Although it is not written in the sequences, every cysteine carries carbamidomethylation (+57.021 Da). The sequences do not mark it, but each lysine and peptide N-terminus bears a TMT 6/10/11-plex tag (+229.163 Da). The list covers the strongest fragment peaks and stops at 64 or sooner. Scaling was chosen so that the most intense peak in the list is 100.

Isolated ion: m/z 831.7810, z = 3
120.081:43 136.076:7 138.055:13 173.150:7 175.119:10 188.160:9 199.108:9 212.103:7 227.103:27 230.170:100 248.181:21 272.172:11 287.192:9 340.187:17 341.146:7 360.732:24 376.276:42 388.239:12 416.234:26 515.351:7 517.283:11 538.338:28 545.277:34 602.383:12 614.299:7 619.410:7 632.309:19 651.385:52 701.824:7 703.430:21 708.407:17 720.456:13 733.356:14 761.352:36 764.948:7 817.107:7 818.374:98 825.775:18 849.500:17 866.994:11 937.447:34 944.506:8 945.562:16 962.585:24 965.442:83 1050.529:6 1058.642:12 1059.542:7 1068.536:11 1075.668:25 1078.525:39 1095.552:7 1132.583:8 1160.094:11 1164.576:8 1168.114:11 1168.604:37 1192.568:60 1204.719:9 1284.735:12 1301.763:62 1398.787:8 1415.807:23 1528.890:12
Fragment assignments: immonium F (120.081), int PE-CO (199.108), int NP (212.103), int PE (227.103), whole tag (230.170), b1 (287.192), int PEL (340.187), int NPE (341.146), y4^2 (360.732), y1 (376.276), a2 (388.239), b2 (416.234), y2-NH3 (515.351), a3 (517.283), y7^2 (538.338), b3 (545.277), y3-NH3 (602.383), b4-H2O (614.299), y3 (619.410), b4 (632.309), y9^2 (651.385), y4-NH3 (703.430), y10^2 (708.407), y4 (720.456), a5 (733.356), b5 (761.352), y11^2 (764.948), b6 (818.374), prec-H2O^3 (825.775), y5 (849.500), y13^2 (866.994), a7 (937.447), y6-NH3 (945.562), y6 (962.585), b7 (965.442), b17-H2O^2 (1050.529), y7-NH3 (1058.642), b17^2 (1059.542), y7 (1075.668), b8 (1078.525), y17-NH3^2 (1095.552), a9 (1164.576), b9 (1192.568), y8 (1204.719), y9-NH3 (1284.735), y9 (1301.763), y10-NH3 (1398.787), y10 (1415.807), y11 (1528.890)
Sequences that fit: {"GEESEGFLNPELLETSRK": 0.99}
Mods: only the fixed ones
Share of listed intensity explained: 87%
Backbone bonds with an ion: 16 of 17
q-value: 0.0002
Source protein: E3 ubiquitin-protein ligase RBBP6 (RBBP6, Q7Z6E9)
Species: Homo sapiens
Measured neutral mass: 2492.321 Da
Residues whose order the peaks leave open: S16-R17

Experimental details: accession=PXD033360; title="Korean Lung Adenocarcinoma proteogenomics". The biological material was derived from Homo sapiens. Recorded for this sample: material: lung tissue; clinical group: never-smoker lung adenocarcinoma without EGFR or ALK alteration; extract: tryptic peptides, high-pH reversed-phase fraction, global proteome; fraction: 1. Cleavage enzyme: trypsin. Spectra were acquired by HCD fragmentation; the instrument was Q Exactive.